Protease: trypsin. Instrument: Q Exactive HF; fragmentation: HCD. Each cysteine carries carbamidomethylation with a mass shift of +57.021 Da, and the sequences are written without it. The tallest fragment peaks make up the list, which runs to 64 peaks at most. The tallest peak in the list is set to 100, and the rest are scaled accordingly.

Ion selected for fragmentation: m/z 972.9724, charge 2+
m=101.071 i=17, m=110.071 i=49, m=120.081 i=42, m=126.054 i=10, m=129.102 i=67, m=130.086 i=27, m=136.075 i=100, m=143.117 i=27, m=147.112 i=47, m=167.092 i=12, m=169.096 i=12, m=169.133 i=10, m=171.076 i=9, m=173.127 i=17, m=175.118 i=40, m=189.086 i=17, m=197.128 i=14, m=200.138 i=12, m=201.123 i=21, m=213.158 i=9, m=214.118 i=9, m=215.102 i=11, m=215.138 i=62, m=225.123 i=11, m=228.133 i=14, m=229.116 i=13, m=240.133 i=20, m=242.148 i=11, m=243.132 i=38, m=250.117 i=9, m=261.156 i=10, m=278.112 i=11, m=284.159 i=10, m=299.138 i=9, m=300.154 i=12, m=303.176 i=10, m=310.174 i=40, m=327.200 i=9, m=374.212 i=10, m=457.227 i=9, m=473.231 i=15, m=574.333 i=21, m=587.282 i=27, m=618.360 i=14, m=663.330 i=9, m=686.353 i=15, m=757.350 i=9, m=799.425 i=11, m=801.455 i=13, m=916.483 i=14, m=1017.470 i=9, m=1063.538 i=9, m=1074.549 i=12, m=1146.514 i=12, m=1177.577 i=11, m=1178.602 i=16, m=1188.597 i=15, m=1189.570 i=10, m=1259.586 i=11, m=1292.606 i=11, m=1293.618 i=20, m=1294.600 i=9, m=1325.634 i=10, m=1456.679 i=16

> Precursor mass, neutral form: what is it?
By the relation M = (m/z − 1.00728) × 2, M is 1943.930 Da.

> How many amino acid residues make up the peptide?
Its length is 15 residues.

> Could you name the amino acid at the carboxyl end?
Residue: lysine (K).

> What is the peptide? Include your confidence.
- EIVDYHNFQLVNYYK (confidence 99%)

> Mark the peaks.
{"Imm-Y": 136.08, "y1-H2O": 129.10, "a2": 215.14, "Imm-H": 110.07, "y1": 147.11, "Imm-F": 120.08, "y2": 310.17, "b2": 243.13, "y1-NH3": 130.09, "y4": 587.28, "Imm-Q": 101.07, "y9": 1188.60, "y5": 686.35, "y3": 473.23, "y8": 1074.55, "b9": 1146.51, "internal VD": 215.10, "internal NY": 278.11, "internal QL": 242.15, "y6": 799.43, "b2-H2O": 225.12, "b10": 1259.59, "y10": 1325.63, "internal VN": 214.12, "b6": 757.35, "y10++": 663.33, "internal IV": 213.16, "b4": 457.23, "internal LVN": 327.20, "internal NY-CO": 250.12}

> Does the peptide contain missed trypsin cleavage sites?
No site was missed.

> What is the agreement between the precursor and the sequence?
Expected m/z 972.9782; deviation -5.9 ppm.